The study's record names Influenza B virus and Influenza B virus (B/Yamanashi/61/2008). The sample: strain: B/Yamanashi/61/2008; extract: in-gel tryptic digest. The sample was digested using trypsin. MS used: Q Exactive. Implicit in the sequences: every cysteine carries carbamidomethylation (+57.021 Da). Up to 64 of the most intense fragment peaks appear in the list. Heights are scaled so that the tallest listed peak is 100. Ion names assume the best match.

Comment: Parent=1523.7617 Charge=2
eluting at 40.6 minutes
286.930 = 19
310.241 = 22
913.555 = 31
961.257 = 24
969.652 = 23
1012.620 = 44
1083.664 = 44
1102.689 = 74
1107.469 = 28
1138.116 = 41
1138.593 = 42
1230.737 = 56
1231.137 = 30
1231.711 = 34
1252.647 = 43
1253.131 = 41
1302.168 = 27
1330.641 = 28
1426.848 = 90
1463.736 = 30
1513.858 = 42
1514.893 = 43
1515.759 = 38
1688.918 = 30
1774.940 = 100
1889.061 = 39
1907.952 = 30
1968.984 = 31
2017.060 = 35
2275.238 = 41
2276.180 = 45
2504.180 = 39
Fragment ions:
mz,ion
913.555,y8
1012.620,y9
1083.664,y10
1230.737,y11
1426.848,y13
1513.858,y14
Putative peptide: SGGNEIGGDGGSGQISCSPVFAVERPIALSK - 0.60